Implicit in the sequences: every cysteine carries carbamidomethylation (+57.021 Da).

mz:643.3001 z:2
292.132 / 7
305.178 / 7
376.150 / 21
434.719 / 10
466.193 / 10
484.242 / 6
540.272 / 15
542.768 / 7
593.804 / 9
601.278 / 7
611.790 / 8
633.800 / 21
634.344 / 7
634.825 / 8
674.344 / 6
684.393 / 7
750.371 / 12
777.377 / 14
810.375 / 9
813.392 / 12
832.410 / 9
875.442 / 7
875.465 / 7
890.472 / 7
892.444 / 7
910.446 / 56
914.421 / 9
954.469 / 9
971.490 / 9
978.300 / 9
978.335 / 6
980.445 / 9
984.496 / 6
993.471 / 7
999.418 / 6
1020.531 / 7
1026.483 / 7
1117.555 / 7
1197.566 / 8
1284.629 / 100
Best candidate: M[+15.9949]EVPSSVTEYK [0.90]
Modified residues: oxidation on M1
Elemental formula: C55H88N12O21S
Calculated monoisotopic mass: 1284.5908 Da
Mass error: -4.0 ppm
Bonds covered: 3 of 10
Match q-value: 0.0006
Protein match: Mannose-6-phosphate isomerase (Mpi, Q924M7)
Position in protein: 350-360
Precursor neutral mass: 1284.586 Da
Fragment ions:
292.132 / 7 = unknown
305.178 / 7 = unknown
376.150 / 21 = b3
434.719 / 10 = unknown
466.193 / 10 = unknown
484.242 / 6 = unknown
540.272 / 15 = y4
542.768 / 7 = unknown
593.804 / 9 = unknown
601.278 / 7 = unknown
611.790 / 8 = unknown
633.800 / 21 = unknown
634.344 / 7 = unknown
634.825 / 8 = unknown
674.344 / 6 = unknown
684.393 / 7 = unknown
750.371 / 12 = unknown
777.377 / 14 = unknown
810.375 / 9 = unknown
813.392 / 12 = y7
832.410 / 9 = unknown
875.442 / 7 = unknown
875.465 / 7 = unknown
890.472 / 7 = unknown
892.444 / 7 = y8-H2O
910.446 / 56 = y8
914.421 / 9 = unknown
954.469 / 9 = unknown
971.490 / 9 = unknown
978.300 / 9 = unknown
978.335 / 6 = unknown
980.445 / 9 = unknown
984.496 / 6 = unknown
993.471 / 7 = unknown
999.418 / 6 = unknown
1020.531 / 7 = unknown
1026.483 / 7 = unknown
1117.555 / 7 = unknown
1197.566 / 8 = unknown
1284.629 / 100 = unknown

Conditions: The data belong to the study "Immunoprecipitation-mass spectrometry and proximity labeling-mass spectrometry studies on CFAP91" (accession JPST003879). The sample comes from Mus musculus. Sample details: method: nanoLC-MS/MS, timsTOF Pro. Proteins were proteolysed with trypsin.